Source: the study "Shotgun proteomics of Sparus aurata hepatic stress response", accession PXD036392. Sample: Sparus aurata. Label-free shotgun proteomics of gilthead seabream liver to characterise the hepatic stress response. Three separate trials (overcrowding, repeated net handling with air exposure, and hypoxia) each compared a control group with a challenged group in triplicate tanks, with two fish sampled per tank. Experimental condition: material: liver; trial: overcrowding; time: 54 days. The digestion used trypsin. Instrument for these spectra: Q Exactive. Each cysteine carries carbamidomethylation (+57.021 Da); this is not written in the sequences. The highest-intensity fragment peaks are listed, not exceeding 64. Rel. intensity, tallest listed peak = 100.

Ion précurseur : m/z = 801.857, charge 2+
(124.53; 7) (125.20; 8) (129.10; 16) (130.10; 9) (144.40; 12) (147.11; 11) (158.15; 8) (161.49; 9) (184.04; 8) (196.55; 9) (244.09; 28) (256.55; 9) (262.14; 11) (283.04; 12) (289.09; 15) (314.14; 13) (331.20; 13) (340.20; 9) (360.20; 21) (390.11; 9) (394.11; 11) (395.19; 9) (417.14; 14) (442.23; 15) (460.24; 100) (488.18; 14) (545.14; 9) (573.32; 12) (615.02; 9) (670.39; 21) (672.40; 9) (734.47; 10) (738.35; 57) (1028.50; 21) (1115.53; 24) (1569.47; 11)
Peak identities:
147.11 → y1 +K
331.20 → y3 +PS
670.39 → y6 +PNK
1028.50 → y10
1115.53 → y11 +S
289.09 → b2 +[+42.0106]-MD
417.14 → b3 +Q
488.18 → b4 +A
129.10 → y1-H2O
244.09 → int GGE
340.20 → int PNK
Candidates, best first:
  [+42.0106]-MDQASGGEDPNKPSK (prob. 0.99)
Mods: acetylation on the N-terminus; Elemental formula: C64H103N19O27S; Calculated mass: 1601.6992 Da; Cleavages seen: 7 of 14; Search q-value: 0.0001; Precursor neutral mass: 1601.699 Da; Residues whose order the peaks leave open: M1-D2, G6-D9, P10-K12, P13-S14